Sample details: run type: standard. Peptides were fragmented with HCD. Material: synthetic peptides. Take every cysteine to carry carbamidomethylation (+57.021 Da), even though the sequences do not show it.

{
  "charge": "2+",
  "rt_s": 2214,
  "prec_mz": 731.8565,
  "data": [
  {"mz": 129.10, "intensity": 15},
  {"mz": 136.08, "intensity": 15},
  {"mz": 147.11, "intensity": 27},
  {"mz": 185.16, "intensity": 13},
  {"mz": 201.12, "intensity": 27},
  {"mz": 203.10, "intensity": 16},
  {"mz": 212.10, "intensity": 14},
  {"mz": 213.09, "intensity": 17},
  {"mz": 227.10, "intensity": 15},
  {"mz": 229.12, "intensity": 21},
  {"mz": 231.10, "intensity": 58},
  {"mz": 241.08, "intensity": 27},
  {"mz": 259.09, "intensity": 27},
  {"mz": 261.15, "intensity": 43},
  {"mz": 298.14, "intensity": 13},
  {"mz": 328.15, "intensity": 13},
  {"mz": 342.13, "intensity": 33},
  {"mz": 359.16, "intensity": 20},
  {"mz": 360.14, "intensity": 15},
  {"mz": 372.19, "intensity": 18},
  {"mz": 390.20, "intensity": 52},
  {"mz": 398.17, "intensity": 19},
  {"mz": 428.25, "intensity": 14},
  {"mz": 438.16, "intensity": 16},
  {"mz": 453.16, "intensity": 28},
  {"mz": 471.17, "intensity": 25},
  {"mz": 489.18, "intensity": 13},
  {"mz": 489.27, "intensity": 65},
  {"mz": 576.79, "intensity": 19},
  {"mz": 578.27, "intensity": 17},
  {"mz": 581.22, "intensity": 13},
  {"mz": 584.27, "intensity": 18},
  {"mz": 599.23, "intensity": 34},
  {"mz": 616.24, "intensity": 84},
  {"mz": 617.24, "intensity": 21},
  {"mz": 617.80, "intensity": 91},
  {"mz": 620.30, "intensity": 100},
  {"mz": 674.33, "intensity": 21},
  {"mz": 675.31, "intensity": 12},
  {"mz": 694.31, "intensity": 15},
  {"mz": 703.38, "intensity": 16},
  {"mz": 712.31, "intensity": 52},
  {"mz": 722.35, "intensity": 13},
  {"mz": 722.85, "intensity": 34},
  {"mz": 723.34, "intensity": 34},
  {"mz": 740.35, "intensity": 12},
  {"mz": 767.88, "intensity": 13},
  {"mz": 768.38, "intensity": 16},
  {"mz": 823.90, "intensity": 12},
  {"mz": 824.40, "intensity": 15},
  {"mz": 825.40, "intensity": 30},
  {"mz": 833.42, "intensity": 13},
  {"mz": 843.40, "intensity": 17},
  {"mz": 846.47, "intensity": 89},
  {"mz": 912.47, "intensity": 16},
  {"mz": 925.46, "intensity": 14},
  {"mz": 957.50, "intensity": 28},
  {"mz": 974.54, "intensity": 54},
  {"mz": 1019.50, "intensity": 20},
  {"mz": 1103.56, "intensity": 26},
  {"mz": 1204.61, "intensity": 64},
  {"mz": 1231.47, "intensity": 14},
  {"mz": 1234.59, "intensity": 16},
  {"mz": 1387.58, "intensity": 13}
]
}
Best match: EETEQLLMVENK
Conf.: 0.99
Modified residues: none
Theoretical neutral mass: 1461.7021 Da
Precursor mass error: -2.5 ppm
Observed mass: 1461.698 Da
Marked peaks: [(620.30, "y5"), (846.47, "y7"), (489.27, "y4"), (1204.61, "y10"), (231.10, "a2"), (974.54, "y8"), (712.31, "b6-H2O"), (390.20, "y3"), (261.15, "y2"), (599.23, "b5-H2O"), (722.85, "prec-H2O(2+)"), (723.34, "prec-NH3(2+)"), (342.13, "b3-H2O"), (825.40, "b7-H2O"), (957.50, "y8-NH3"), (147.11, "y1"), (241.08, "b2-H2O"), (201.12, "VE-CO internal"), (259.09, "b2"), (1103.56, "y9"), (471.17, "b4-H2O"), (617.24, "b5"), (229.12, "VE internal"), (359.16, "TEQ internal"), (372.19, "y3-H2O"), (843.40, "b7"), (129.10, "y1-H2O"), (360.14, "b3"), (489.18, "b4")]